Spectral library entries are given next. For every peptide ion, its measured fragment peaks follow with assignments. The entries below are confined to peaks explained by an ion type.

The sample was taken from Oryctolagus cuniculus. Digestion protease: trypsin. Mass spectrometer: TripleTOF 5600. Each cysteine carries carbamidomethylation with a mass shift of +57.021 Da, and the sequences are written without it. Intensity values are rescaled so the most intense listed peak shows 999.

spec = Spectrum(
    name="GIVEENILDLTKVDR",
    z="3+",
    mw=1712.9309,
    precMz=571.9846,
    peaks=[(143.117, 478, "a2+"), (171.112, 224, "b2+"), (175.119, 212, "y1+"), (199.178, 80, "internal IL-CO"), (227.175, 139, "internal IL"), (230.150, 113, "internal TK"), (231.095, 117, "internal EE-CO"), (241.081, 100, "internal EE-H2O"), (244.093, 170, "internal EN"), (259.092, 140, "internal EE"), (290.144, 70, "y2+"), (355.126, 325, "internal EEN-H2O"), (357.176, 93, "internal ENI"), (358.160, 86, "internal VEE"), (366.225, 62, "y6++"), (373.136, 185, "internal EEN"), (389.214, 153, "y3+"), (480.277, 67, "y8++"), (500.278, 75, "y4-NH3+"), (517.302, 134, "y4+"), (601.335, 75, "y5-NH3+"), (618.359, 205, "y5+"), (714.406, 74, "y6-NH3+"), (731.440, 560, "y6+"), (829.427, 75, "y7-NH3+"), (846.466, 999, "y7+"), (942.528, 80, "y8-NH3+"), (959.553, 993, "y8+"), (1072.649, 193, "y9+"), (1186.674, 196, "y10+")]
)
Certainty: near certain, 99%

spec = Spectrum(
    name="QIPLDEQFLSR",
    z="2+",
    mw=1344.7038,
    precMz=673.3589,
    peaks=[(120.080, 154, "imm. F"), (175.119, 76, "y1+"), (183.148, 130, "internal IP-CO"), (201.124, 33, "internal LS"), (211.142, 48, "internal IP"), (258.106, 72, "internal EQ"), (262.149, 118, "y2+"), (322.177, 86, "b3-NH3+"), (326.169, 293, "internal PLD"), (358.161, 37, "internal LDE"), (358.209, 39, "y3-NH3+"), (373.136, 96, "internal DEQ"), (375.231, 90, "y3+"), (505.277, 33, "y4-NH3+"), (522.306, 143, "y4+"), (552.793, 191, "y9++"), (632.350, 49, "y5-H2O+"), (633.324, 60, "y5-NH3+"), (650.357, 277, "y5+"), (730.337, 27, "internal PLDEQF"), (761.408, 125, "y6-H2O+"), (779.403, 355, "y6+"), (894.427, 999, "y7+"), (1007.512, 519, "y8+"), (1104.581, 76, "y9+")]
)
Certainty: near certain, 99%

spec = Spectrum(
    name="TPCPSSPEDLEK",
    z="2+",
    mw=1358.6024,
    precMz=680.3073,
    peaks=[(129.102, 134, "y1-H2O+"), (130.086, 59, "y1-NH3+"), (133.043, 223, "imm. C(cam)"), (147.113, 77, "y1+"), (171.114, 126, "a2+"), (199.107, 151, "b2+"), (227.102, 107, "internal PE"), (230.095, 193, "internal PC-CO"), (254.115, 79, "internal PSS-H2O"), (258.089, 242, "internal PC"), (258.146, 148, "y2-H2O+"), (272.125, 55, "internal PSS"), (276.159, 130, "y2+"), (341.132, 36, "b3-H2O+"), (342.132, 408, "internal PED"), (345.123, 56, "internal CPS"), (359.135, 108, "b3+"), (389.237, 168, "y3+"), (429.161, 130, "internal SPED"), (432.159, 60, "internal CPSS"), (455.217, 121, "internal PEDL"), (504.265, 114, "y4+"), (581.260, 84, "y10++"), (584.255, 124, "internal PEDLE"), (612.250, 52, "b6-H2O+"), (613.245, 183, "internal PSSPED"), (629.787, 44, "y11++"), (630.260, 59, "b6+"), (633.299, 34, "y5+"), (671.295, 48, "precursor-H2O++"), (712.346, 57, "y6-H2O+"), (730.364, 443, "y6+"), (817.393, 247, "y7+"), (904.429, 210, "y8+"), (971.381, 62, "b9+"), (983.463, 71, "y9-H2O+"), (1001.482, 999, "y9+"), (1161.509, 203, "y10+")]
)
Certainty: near certain, 99%

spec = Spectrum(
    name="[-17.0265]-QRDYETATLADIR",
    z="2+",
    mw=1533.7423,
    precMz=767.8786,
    peaks=[(102.055, 48, "imm. E"), (136.074, 136, "imm. Y"), (158.091, 75, "y1-NH3+"), (175.118, 134, "y1+"), (201.124, 107, "internal DI-CO"), (229.118, 58, "internal DI"), (240.147, 68, "a2+"), (251.109, 87, "b2-NH3+"), (268.141, 81, "b2+"), (271.175, 71, "y2-NH3+"), (274.140, 59, "internal TAT"), (288.201, 999, "y2+"), (300.157, 68, "internal LAD"), (366.140, 266, "b3-NH3+"), (383.165, 107, "b3+"), (529.208, 48, "b4-NH3+"), (570.328, 48, "y5-NH3+"), (647.280, 135, "a5+"), (657.254, 48, "b5-H2O+"), (658.242, 68, "b5-NH3+"), (675.272, 143, "b5+"), (759.438, 59, "y7+"), (860.484, 154, "y8+"), (930.390, 58, "b8-H2O+"), (948.401, 68, "b8+"), (971.513, 58, "y9-H2O+"), (989.518, 88, "y9+"), (1033.492, 51, "a9+"), (1061.493, 48, "b9+"), (1132.530, 58, "b10+"), (1134.573, 48, "y10-H2O+"), (1247.549, 892, "b11+")]
)
Certainty: near certain, 99%

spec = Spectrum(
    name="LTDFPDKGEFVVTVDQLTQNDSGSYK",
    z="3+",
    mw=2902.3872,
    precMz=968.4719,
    peaks=[(120.080, 318, "imm. F"), (129.103, 275, "y1-H2O+"), (130.086, 180, "y1-NH3+"), (136.075, 216, "imm. Y"), (147.113, 170, "y1+"), (173.129, 285, "internal VT-CO"), (197.129, 205, "b2-H2O+"), (201.124, 351, "internal VT"), (215.140, 229, "b2+"), (310.178, 342, "y2+"), (312.154, 463, "b3-H2O+"), (330.168, 382, "b3+"), (341.180, 589, "internal PDK"), (397.210, 270, "y3+"), (454.226, 356, "y4+"), (527.245, 288, "internal PDKGE"), (541.262, 989, "y5+"), (656.299, 446, "y6+"), (674.319, 671, "internal PDKGEF"), (770.332, 475, "y7+"), (881.358, 313, "y8-NH3+"), (898.394, 443, "y8+"), (981.428, 234, "y9-H2O+"), (999.443, 999, "y9+"), (1003.479, 752, "b9+"), (1112.525, 420, "y10+"), (1150.553, 670, "b10+"), (1249.610, 566, "b11+"), (1348.691, 208, "b12+"), (1355.613, 387, "y12+"), (1454.670, 164, "y13+")]
)
Certainty: near certain, 99%

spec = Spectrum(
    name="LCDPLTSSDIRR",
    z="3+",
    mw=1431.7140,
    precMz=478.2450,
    peaks=[(112.088, 53, "imm. R-NH3"), (133.043, 48, "imm. C(cam)"), (158.092, 52, "y1-NH3+"), (175.120, 262, "y1+"), (187.145, 87, "internal LT-CO"), (213.087, 60, "internal DP"), (215.140, 48, "internal LT"), (222.655, 54, "y3++"), (246.129, 65, "a2+"), (274.123, 100, "b2+"), (276.067, 172, "internal CD"), (326.170, 60, "internal DPL"), (389.147, 46, "b3+"), (417.720, 91, "y7++"), (427.275, 155, "y3-NH3+"), (444.304, 176, "y3+"), (474.266, 85, "y8++"), (513.793, 95, "y9-H2O++"), (580.313, 172, "y10++"), (601.286, 84, "internal PLTSSD"), (629.337, 66, "y5-NH3+"), (646.373, 56, "y5+"), (660.326, 316, "y11++"), (716.370, 138, "y6-NH3+"), (733.404, 112, "y6+"), (816.425, 89, "y7-H2O+"), (817.420, 221, "y7-NH3+"), (834.438, 160, "y7+"), (930.499, 177, "y8-NH3+"), (947.532, 61, "y8+"), (1027.570, 62, "y9-NH3+"), (1044.575, 999, "y9+")]
)
Certainty: near certain, 99%